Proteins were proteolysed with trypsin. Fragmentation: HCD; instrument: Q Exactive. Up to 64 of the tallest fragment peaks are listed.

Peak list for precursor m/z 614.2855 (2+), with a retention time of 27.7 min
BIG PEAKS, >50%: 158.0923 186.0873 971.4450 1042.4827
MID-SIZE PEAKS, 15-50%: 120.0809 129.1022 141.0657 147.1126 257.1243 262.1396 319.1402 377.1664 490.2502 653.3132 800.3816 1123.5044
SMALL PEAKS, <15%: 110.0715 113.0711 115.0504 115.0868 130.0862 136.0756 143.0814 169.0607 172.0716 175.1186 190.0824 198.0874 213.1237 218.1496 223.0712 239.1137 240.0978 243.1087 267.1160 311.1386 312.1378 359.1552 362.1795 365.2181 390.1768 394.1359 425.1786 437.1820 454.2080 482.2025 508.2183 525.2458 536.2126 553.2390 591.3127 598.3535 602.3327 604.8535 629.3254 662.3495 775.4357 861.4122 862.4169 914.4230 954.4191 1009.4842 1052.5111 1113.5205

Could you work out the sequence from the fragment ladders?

Converting the precursor at m/z 614.2855 (2+) to neutral mass gives 1226.556 Da.

y ions, from the C-terminus, starting at water plus a proton (19.018):
y1 147.1126: +128.0948 = K
y2 262.1396: +115.0270 = D
y3 377.1664: +115.0268 = a mass that would fit D
y4 490.2502: +113.0838 = L/I
y5 653.3132: +163.0630 = Y
y6 800.3816: +147.0684 = F
y7 914.4230: +114.0414 = N
y8 971.4450: +57.0220 = G
y9 1042.4827: +71.0377 = A
y10 1113.5205: +71.0378 = A
Beyond the last y ion, up to the whole peptide (MH+): 114.04 = N

The b ions, taken from the N-terminus, build up from a proton (1.007):
b2 186.0873: +185.0800 = a gap (could be A + N, or G + Q, in either order)
b3 257.1243: +71.0370 = A

What the steps support is NAAGNFYL[115.0268]DK; they leave the rest open. I and L are not distinguished.

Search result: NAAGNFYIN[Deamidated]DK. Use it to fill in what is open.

- N[Deamidated]: calculated 115.027, observed 115.0268
The peptide's calculated mass is 1226.557 Da.

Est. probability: 99%
Annotated peaks: 158.0923 a2, 1042.4827 y9, 186.0873 b2, 971.4450 y8, 377.1664 y3, 262.1396 y2, 490.2502 y4, 653.3132 y5, 129.1022 y1-H2O, 800.3816 y6, 257.1243 b3, 147.1126 y1, 120.0809 imm F, 319.1402 int(GNF), 240.0978 b3-NH3, 914.4230 y7, 130.0862 y1-NH3, 136.0756 imm Y, 169.0607 b2-NH3, 482.2025 int(GNFY), 115.0868 int(AA-CO), 243.1087 int(AGN), 390.1768 int(AGNF), 143.0814 int(AA), 311.1386 int(FY), 1113.5205 y10, 239.1137 b3-H2O, 954.4191 y8-NH3, 425.1786 int(NFY), 172.0716 int(GN), 359.1552 y3-H2O